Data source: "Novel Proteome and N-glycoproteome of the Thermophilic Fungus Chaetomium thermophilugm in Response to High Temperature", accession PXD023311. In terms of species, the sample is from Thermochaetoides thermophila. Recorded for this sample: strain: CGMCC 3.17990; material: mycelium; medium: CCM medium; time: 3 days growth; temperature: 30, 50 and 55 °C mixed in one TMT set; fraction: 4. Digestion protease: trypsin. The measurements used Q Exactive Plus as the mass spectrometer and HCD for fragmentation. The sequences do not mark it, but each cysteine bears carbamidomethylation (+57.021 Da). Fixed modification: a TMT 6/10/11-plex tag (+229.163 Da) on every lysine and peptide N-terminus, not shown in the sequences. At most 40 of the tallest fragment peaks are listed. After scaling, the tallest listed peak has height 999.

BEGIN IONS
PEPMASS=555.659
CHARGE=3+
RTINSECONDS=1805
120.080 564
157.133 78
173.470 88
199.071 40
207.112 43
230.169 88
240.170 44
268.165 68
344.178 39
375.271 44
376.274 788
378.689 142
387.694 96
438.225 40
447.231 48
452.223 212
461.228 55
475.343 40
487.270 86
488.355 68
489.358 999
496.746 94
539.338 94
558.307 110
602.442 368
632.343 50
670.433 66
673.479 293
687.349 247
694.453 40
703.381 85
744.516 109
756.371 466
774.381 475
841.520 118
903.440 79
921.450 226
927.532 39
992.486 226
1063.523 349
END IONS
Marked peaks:
376.274 → y1 +K
489.358 → y2 +L
602.442 → y3 +L
673.479 → y4 +A
744.516 → y5 +A
487.270 → b2 +EQ
558.307 → b3 +A
687.349 → b4 +E
774.381 → b5 +S
921.450 → b6 +F
992.486 → b7 +A
1063.523 → b8 +A
756.371 → b5-H2O
903.440 → b6-H2O
120.080 → Imm-F
230.169 → cleaved tag
Likeliest peptide: EQAESFAALLK 99%
Modified residues: only the fixed ones
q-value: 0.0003
Observed mass: 1663.955 Da
Stretches of unproven order: E1-Q2